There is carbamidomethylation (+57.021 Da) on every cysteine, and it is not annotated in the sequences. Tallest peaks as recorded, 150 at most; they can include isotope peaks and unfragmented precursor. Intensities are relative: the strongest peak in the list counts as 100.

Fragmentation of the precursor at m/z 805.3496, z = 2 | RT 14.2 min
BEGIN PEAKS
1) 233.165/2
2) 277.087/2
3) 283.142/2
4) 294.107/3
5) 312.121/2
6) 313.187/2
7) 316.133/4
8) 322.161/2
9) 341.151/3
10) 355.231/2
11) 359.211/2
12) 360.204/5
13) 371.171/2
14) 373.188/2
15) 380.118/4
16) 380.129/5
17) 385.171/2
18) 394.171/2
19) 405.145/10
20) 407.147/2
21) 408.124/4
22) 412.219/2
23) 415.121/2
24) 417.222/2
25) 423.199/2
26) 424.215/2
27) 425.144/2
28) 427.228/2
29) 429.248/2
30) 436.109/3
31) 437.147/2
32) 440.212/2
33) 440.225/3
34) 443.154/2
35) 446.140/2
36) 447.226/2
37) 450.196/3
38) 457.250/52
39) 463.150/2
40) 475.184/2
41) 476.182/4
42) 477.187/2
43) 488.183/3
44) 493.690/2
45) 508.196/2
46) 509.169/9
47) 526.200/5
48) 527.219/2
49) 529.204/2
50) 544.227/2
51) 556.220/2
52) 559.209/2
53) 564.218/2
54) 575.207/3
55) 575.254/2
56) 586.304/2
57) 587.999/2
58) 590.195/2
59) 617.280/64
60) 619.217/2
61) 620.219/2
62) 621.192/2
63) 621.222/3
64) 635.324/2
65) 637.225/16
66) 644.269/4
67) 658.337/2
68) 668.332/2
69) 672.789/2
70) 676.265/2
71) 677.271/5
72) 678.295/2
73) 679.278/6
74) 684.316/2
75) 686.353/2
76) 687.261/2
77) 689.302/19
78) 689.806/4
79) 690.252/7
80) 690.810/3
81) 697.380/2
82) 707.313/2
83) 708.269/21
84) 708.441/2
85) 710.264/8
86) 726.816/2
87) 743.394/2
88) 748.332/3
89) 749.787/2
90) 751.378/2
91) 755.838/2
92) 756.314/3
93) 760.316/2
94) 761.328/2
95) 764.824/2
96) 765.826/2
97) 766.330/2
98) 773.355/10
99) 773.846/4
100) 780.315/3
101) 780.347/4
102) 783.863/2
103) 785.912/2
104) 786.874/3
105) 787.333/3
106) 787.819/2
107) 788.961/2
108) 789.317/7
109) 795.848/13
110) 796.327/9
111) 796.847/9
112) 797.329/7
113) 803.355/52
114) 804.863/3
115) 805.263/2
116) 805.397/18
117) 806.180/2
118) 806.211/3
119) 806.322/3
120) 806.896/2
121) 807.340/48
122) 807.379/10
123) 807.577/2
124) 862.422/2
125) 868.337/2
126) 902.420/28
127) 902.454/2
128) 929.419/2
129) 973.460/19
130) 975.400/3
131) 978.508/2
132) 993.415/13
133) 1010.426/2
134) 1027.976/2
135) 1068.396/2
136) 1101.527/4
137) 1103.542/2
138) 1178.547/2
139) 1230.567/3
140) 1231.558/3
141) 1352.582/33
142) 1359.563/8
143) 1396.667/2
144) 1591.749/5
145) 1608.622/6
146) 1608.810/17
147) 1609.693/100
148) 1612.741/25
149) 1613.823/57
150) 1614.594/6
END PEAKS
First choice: TMM[Oxidation]EQAVWCPANR
Probability: 0.99
Formula: C66H104N20O21S3
Calculated mass: 1608.6847 Da
Source protein: L-fucose isomerase (fucI, B2UN39)
Residues: 425-437
Organism: Akkermansia muciniphila
Order taken from the database: T1-M2, A11-R13
Explained peaks:
mz,ion
360.204,y3
457.250,y4
617.280,y5
803.355,y6
902.420,y7
973.460,y8
1101.527,y9
1230.567,y10
689.302,y11++
380.129,b3
509.169,b4
637.225,b5
708.269,b6
807.340,b7
993.415,b8
440.225,y4-NH3
1359.563,y11-H2O
316.133,b3-CH4SO
619.217,b5-H2O
644.269,b6-CH4SO
690.252,b6-H2O
789.317,b7-H2O
929.419,b8-CH4SO
975.400,b8-H2O
796.327,p-H2O++
1609.693,p
277.087,int. M[Oxidation]E
405.145,int. M[Oxidation]EQ
408.124,int. MM[Oxidation]E
476.182,int. M[Oxidation]EQA
477.187,int. M[Oxidation]EQA iso1
620.219,b5-H2O iso1
689.806,y11++ iso1

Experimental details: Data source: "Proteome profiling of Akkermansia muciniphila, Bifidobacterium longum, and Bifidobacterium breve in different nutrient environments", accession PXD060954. The sample comes from Akkermansia muciniphila ATCC BAA-835. The sample: strain: ATCC BAA-835; treatment: monoculture; medium: BHI base medium; material: cell pellet; time: 24 h. The protein sample was treated with trypsin for digestion. Instrument: timsTOF Pro.